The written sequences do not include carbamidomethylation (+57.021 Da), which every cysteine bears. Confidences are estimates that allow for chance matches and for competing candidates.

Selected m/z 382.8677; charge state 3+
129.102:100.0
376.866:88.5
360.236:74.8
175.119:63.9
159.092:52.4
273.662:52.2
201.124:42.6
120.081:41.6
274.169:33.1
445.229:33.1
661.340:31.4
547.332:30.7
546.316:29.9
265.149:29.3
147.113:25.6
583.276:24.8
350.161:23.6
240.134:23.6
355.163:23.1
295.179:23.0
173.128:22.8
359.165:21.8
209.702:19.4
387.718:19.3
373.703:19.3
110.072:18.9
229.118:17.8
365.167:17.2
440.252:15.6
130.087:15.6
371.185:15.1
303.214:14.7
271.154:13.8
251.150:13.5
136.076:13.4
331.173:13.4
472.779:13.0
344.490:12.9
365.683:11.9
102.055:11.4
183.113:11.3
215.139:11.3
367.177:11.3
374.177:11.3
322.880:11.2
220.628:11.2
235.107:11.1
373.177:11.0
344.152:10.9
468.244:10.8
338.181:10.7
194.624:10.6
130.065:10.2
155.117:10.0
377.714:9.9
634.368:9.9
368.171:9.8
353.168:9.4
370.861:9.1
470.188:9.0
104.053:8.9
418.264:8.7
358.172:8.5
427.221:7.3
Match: EKDIDWGKR
Assignment confidence: very strong
Not ruled out: nothing close
Theoretical neutral mass: 1145.5829 Da
Intensity explained: 47%
Backbone bonds with an ion: 7 of 8
Source protein: Cyclin-dependent kinase 13 (CDK13, Q14004)
Species: Homo sapiens
Annotated peaks:
102.055: a1
159.092: imm(W)
175.119: y1
201.124: internal DI-CO
229.118: internal DI
240.134: b2-H2O
265.149: y4-NH3 2+
273.662: y4 2+
303.214: y2
331.173: y5 2+
355.163: b3-H2O
360.236: y3
373.177: b3
376.866: precursor-H2O 3+
387.718: y6 2+
445.229: y7 2+
468.244: b4-H2O
546.316: y4
583.276: b5-H2O
661.340: y5

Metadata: The sample is from Homo sapiens. Conditions of this sample: material: cultured breast cancer cells. enzyme=trypsin. Fragmented using HCD.